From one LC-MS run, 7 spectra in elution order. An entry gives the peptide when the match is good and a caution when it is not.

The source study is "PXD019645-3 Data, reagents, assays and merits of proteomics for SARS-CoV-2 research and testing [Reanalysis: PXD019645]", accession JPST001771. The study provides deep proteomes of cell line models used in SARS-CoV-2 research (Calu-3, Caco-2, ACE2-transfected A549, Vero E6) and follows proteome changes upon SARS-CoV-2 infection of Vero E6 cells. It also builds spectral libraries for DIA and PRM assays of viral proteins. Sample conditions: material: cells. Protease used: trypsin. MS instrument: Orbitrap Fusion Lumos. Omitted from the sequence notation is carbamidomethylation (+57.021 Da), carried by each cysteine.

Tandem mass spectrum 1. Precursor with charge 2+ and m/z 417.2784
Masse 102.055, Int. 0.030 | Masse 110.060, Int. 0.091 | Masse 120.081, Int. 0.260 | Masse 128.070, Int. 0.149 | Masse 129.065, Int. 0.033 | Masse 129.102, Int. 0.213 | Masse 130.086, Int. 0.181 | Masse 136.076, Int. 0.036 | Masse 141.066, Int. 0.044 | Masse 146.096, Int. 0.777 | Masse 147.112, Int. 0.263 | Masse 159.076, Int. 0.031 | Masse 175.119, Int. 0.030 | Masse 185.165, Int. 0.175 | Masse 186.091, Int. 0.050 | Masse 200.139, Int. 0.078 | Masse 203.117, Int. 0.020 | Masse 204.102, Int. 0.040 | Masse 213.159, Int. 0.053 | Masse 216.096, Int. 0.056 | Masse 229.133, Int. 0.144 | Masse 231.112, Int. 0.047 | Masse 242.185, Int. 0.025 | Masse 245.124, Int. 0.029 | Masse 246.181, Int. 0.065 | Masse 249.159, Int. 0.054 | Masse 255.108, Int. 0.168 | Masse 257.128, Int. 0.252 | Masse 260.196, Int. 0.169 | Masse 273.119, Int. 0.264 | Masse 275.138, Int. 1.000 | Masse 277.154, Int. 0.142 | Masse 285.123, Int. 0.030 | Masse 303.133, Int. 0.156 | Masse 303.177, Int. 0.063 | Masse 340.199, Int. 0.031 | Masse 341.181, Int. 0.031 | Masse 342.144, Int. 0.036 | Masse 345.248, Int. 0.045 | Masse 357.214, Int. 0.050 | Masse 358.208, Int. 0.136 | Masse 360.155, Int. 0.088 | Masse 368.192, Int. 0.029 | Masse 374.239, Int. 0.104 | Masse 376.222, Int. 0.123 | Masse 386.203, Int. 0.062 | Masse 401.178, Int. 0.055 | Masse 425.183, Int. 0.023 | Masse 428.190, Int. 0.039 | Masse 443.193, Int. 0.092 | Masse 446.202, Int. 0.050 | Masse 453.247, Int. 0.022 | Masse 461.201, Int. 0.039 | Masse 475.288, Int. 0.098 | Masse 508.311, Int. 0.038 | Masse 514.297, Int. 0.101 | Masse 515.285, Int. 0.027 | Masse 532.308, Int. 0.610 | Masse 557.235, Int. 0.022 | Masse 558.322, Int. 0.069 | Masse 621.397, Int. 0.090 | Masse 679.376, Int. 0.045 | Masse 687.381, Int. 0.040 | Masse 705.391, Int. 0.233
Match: LVLYVVK (prob. 90%)
Intensity explained: 15% | Observed mass: 832.542 Da
Peak labels:
- y1, 147.112
- y1-H2O, 129.102
- y1-NH3, 130.086
- a2, 185.165
- y5, 621.397
- y2, 246.181
- b2, 213.159
- y3, 345.248
- y4, 508.311
- Imm-Y, 136.076

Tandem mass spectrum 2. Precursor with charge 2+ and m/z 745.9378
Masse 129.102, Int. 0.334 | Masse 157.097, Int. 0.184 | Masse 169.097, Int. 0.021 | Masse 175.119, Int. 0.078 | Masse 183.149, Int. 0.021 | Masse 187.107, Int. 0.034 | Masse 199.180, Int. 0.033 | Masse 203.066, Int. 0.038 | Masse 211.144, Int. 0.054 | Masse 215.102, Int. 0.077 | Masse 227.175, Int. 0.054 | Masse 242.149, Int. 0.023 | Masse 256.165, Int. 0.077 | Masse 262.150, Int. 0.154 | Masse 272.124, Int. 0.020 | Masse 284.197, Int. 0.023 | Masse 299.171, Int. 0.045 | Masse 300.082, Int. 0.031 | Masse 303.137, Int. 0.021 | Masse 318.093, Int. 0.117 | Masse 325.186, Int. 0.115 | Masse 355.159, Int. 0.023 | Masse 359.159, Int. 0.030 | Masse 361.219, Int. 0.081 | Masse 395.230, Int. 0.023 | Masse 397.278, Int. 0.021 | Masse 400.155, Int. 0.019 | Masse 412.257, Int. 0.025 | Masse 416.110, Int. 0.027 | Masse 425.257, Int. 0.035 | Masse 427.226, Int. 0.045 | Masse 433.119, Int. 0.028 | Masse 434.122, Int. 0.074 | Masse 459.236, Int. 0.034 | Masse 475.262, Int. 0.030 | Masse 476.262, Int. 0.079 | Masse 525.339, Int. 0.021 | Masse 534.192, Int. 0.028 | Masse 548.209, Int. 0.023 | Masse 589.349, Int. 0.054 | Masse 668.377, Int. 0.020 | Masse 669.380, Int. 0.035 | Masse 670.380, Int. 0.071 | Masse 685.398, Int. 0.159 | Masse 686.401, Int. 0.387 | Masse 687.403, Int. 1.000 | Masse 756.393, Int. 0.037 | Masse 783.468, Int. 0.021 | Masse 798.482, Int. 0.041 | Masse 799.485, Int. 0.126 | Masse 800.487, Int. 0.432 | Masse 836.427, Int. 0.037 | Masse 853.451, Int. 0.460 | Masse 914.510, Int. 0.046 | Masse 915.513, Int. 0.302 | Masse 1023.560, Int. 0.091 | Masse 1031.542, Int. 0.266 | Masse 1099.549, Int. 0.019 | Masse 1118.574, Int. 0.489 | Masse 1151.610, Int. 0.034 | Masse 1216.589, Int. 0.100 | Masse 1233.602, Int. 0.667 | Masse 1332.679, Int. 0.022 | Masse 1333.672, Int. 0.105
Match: LLLQGLPPGTTPQR (prob. 90%)
Intensity explained: 13% | Observed mass: 1489.861 Da
Peak labels:
- y8, 853.451
- y10, 1023.560
- y1, 175.119
- b2, 227.175
- y8²⁺, 427.226
- y8-NH3, 836.427
- y7, 756.393
- y11, 1151.610
- a2, 199.180
- y9-NH3²⁺, 475.262
- b5, 525.339

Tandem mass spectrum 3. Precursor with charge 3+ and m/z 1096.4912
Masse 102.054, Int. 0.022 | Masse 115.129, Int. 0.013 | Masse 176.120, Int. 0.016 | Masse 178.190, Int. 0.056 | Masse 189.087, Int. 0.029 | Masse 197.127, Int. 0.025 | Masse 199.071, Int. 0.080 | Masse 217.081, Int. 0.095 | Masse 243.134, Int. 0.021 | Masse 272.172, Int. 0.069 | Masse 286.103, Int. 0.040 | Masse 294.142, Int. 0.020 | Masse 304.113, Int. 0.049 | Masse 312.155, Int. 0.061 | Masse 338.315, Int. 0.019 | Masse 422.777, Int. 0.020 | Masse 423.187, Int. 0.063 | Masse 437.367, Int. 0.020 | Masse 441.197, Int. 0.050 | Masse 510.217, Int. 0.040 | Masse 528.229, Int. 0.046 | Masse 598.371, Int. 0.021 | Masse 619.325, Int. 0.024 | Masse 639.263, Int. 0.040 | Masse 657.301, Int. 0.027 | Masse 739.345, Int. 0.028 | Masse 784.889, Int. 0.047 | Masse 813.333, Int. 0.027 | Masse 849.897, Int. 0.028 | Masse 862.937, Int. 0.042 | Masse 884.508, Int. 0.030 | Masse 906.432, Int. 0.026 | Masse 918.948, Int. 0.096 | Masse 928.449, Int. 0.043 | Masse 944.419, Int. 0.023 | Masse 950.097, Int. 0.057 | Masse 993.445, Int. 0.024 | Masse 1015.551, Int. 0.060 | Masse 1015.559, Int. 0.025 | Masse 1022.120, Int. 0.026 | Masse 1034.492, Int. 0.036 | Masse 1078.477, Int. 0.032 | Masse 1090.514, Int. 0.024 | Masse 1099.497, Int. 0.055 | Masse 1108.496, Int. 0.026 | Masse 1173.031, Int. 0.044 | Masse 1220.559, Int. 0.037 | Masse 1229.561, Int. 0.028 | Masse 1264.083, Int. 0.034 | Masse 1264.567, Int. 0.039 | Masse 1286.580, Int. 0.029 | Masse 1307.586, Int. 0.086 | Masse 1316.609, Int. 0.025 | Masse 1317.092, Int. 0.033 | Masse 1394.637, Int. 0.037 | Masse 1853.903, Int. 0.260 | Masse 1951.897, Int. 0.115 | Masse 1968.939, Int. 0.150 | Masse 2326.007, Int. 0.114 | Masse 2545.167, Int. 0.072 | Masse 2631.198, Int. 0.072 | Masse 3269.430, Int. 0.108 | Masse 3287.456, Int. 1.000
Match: (pyro)-QLSESESSLEMDDERYFNEMSAQGLRPR (prob. 90%)
Intensity explained: 72% | Observed mass: 3286.452 Da
Peak labels:
- prec, 3287.456
- y15, 1853.903
- y16, 1968.939
- y16-NH3, 1951.897
- y15-NH3²⁺, 918.948
- internal-SE, 217.081
- y22-NH3²⁺, 1307.586
- internal-SE-H2O, 199.071
- y22, 2631.198
- y2, 272.172
- b4-H2O, 423.187
- b3, 312.155
- y9, 1015.551
- y18-NH3²⁺, 1099.497
- b4, 441.197
- internal-SES, 304.113
- y13²⁺, 784.889
- b5, 528.229
- y14²⁺, 862.937
- internal-SES-H2O, 286.103
- b5-H2O, 510.217
- b6-H2O, 639.263
- y20-NH3²⁺, 1220.559
- y21-NH3²⁺, 1264.083
- y8, 884.508
- internal-SE-CO, 189.087
- b8-H2O, 813.333
- a2, 197.127
- b9, 944.419
- Imm-E, 102.054
- internal-LE, 243.134
- b3-H2O, 294.142

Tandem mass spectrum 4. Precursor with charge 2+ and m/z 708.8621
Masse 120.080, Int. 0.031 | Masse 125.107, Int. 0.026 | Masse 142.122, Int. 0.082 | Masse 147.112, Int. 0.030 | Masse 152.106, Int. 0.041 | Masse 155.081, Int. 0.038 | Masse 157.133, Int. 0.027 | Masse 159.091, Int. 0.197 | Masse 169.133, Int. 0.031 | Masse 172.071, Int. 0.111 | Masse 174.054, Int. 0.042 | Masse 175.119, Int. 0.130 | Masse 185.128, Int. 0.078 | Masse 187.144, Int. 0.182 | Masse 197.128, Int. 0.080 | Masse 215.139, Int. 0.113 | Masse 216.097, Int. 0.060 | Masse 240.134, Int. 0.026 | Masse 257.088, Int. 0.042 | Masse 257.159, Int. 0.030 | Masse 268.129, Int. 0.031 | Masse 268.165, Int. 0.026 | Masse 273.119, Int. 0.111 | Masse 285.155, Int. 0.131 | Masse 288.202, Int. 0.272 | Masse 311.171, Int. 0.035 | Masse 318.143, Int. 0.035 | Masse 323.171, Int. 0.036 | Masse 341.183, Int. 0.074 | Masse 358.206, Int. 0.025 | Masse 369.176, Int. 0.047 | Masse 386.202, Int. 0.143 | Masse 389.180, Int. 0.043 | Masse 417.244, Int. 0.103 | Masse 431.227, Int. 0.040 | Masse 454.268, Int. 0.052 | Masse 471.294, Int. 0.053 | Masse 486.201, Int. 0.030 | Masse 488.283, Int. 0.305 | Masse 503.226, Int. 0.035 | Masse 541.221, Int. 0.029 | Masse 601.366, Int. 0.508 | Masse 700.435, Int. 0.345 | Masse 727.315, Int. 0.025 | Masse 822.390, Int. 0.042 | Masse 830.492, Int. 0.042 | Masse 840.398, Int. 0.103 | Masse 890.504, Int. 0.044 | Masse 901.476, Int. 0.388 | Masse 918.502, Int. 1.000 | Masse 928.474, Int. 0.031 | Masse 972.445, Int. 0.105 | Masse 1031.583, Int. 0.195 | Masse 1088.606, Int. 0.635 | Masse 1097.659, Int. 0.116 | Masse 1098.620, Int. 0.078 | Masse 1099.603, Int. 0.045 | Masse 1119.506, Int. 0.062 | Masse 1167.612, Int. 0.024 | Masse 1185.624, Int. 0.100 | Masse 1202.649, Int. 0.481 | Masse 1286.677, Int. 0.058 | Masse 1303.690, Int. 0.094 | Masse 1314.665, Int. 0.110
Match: unassigned
Observed mass: 1415.710 Da

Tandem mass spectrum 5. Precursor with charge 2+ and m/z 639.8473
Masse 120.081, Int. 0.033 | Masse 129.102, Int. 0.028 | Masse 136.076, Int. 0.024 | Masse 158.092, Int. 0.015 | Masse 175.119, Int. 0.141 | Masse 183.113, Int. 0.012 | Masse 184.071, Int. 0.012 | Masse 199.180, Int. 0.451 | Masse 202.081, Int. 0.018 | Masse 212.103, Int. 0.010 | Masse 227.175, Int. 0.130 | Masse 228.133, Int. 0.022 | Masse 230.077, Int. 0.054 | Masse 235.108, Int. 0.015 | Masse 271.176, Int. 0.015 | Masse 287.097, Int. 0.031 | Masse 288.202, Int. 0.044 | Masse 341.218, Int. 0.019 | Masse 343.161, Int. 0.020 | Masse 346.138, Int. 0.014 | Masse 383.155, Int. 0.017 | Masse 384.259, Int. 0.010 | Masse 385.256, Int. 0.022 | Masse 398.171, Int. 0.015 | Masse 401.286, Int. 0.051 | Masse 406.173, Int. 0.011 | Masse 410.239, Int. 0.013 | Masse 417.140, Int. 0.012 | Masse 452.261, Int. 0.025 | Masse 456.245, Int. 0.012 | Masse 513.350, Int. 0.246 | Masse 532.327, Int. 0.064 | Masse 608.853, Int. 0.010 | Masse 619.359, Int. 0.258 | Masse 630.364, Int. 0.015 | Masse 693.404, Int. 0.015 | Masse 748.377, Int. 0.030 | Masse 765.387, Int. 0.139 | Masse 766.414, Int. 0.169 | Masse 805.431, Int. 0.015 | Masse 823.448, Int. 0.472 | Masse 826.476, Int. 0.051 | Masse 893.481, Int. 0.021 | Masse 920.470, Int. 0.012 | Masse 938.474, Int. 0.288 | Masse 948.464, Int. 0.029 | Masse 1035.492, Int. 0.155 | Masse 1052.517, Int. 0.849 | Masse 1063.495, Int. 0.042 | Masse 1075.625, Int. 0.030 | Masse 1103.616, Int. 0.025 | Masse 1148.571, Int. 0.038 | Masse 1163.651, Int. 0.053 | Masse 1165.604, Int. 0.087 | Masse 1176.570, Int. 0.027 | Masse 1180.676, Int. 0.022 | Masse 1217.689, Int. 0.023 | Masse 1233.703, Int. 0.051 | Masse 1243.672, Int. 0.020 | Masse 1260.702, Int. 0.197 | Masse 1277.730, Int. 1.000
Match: LLNDGFSMLLR (prob. 99%)
Intensity explained: 58% | Observed mass: 1277.680 Da
Peak labels:
- y9, 1052.517
- y7, 823.448
- a2, 199.180
- y8, 938.474
- y5, 619.359
- y9-NH3, 1035.492
- y1, 175.119
- b2, 227.175
- y10, 1165.604
- y4, 532.327
- internal-ND, 230.077
- y3, 401.286
- y2, 288.202
- y10-NH3, 1148.571
- Imm-F, 120.081
- internal-NDG, 287.097
- internal-LN, 228.133
- internal-LND, 343.161
- b3, 341.218
- internal-ND-CO, 202.081
- y2-NH3, 271.176
- y1-NH3, 158.092
- y7-H2O, 805.431
- internal-FS, 235.108
- y8-H2O, 920.470
- b4, 456.245
- y3-NH3, 384.259

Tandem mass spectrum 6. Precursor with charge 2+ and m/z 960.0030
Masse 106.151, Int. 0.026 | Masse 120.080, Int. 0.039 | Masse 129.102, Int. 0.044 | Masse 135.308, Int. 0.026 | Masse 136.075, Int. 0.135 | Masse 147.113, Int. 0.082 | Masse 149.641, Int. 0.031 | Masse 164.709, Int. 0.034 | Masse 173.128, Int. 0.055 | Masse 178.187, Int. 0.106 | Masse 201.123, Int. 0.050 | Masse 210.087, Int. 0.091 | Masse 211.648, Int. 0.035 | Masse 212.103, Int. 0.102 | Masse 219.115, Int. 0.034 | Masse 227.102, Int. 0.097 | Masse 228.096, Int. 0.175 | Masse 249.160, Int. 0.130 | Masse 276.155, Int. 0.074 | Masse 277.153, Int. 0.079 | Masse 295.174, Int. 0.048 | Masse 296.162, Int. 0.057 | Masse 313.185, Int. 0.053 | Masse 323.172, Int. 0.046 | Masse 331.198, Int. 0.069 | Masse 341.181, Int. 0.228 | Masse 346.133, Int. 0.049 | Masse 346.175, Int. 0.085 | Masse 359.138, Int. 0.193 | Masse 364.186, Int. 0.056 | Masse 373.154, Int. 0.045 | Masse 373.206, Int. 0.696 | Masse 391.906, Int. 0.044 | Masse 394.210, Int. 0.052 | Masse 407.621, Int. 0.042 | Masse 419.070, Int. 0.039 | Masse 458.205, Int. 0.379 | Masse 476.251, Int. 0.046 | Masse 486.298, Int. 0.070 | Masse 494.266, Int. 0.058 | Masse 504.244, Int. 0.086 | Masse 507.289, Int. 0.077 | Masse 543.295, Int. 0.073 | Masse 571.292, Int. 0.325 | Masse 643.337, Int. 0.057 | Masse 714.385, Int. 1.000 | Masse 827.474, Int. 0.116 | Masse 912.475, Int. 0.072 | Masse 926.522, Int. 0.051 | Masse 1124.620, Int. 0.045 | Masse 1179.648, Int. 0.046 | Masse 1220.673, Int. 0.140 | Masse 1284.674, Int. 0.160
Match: no confident match
Observed mass: 1917.991 Da

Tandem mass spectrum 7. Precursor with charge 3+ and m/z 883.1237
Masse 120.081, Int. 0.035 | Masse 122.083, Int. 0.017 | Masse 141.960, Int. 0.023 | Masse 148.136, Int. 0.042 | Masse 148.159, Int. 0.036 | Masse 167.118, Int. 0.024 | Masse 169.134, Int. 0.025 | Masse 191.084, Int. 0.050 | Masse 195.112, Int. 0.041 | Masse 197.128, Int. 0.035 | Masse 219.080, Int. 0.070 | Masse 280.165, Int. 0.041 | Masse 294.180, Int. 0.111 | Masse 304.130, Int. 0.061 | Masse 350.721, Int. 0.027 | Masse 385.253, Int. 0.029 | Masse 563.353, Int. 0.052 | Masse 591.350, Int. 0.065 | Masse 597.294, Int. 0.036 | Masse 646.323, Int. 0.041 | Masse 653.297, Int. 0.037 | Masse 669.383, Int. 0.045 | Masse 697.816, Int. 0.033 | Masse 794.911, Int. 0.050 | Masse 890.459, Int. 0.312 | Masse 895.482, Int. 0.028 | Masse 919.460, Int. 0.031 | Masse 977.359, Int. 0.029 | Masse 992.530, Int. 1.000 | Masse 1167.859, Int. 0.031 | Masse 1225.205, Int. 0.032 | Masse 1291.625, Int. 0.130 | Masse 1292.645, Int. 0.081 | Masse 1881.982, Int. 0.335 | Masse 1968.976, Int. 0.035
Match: SMLSSFLPPVPSLPSDPPEHFPLR (prob. 90%)
Intensity explained: 70% | Observed mass: 2646.349 Da
Peak labels:
- y8, 992.530
- y17, 1881.982
- y11, 1291.625
- internal-PPV, 294.180
- b2, 219.080
- internal-PPVPSL, 591.350
- a2, 191.084
- y14²⁺, 794.911
- y5, 669.383
- y11²⁺, 646.323
- internal-PP, 195.112
- b6, 653.297
- internal-PV, 197.128
- Imm-F, 120.081
- y3, 385.253
- y7, 895.482
- internal-PV-CO, 169.134
- internal-PP-CO, 167.118